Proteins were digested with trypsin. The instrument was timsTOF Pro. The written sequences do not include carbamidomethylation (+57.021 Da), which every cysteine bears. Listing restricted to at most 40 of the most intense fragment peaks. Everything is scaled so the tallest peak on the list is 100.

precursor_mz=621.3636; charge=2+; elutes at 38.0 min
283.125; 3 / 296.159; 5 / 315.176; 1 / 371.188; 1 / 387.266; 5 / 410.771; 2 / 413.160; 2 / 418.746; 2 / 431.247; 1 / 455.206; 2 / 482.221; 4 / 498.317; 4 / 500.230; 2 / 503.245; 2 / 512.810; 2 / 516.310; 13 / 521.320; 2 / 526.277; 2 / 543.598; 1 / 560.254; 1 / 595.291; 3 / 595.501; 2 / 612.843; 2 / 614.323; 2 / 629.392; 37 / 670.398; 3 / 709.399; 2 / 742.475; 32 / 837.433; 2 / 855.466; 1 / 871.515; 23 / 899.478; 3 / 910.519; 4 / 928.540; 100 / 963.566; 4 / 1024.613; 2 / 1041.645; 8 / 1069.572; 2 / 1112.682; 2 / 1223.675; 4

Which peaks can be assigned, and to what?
{"296.16": "b_3-H2O", "371.19": "b_4", "387.27": "y_3", "482.22": "b_5-H2O", "500.23": "b_5", "516.31": "y_4", "521.32": "y_9^2+", "612.84": "parent-NH3^2+", "629.39": "y_5", "742.48": "y_6", "837.43": "b_8-H2O", "871.52": "y_7", "910.52": "y_8-H2O", "928.54": "y_8"}

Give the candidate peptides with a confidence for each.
{"EAIGELLEVIR": "90%"}

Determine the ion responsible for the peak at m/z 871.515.
m/z 871.515, ion y_7, the last 7 residues (ELLEVIR), charge 1+.

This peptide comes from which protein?
Phospholipid/glycerol acyltransferase domain-containing protein (PDIGIT_LOCUS3651, A0A9W4U6C2), residues 322 to 332.

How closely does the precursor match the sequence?
Since the calculated m/z is 621.3586, the error works out to +8.0 ppm.

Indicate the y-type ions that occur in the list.
y3, y4, y5, y6, y7, y8 and y9.